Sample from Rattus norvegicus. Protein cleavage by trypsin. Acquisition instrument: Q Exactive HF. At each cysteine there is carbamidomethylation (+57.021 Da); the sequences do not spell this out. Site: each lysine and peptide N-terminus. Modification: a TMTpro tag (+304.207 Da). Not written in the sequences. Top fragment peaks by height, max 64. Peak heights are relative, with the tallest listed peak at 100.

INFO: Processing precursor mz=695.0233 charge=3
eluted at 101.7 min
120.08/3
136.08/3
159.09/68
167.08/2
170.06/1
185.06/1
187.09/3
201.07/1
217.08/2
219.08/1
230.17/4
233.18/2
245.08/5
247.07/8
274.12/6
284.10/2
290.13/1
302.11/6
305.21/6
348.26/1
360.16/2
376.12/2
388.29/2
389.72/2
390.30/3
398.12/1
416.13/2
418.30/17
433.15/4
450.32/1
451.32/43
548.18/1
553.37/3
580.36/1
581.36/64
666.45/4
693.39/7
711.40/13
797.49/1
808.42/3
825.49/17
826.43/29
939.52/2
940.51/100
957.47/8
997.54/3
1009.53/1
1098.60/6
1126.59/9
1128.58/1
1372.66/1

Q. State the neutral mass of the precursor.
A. First m/z − 1.00728, then × 3: 2082.048 Da.

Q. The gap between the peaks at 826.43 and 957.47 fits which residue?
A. Gap: 131.04 | Match: methionine (M) | Residue mass: 131.04

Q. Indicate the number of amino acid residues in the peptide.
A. Number of residues: 11.

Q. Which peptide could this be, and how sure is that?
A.
  LYIMDWMDEMK (confidence 99%)

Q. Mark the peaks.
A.
- 451.32: y1
- 711.40: y3
- 826.43: y4
- 957.47: y5
- 418.30: b1
- 581.36: b2
- 825.49: b4
- 940.51: b5
- 1126.59: b6
- 1372.66: b8
- 693.39: y3-H2O
- 808.42: y4-H2O
- 390.30: a1
- 553.37: a2
- 666.45: a3
- 797.49: a4
- 1098.60: a6
- 217.08: internal DE-CO
- 219.08: internal MD-CO
- 245.08: internal DE
- 247.07: internal MD
- 274.12: internal DW-CO
- 302.11: internal DW
- 360.16: internal IMD
- 376.12: internal MDE
- 433.15: internal MDW
- 548.18: internal DWMD
- 136.08: imm(Y)
- 159.09: imm(W)
- 305.21: intact tag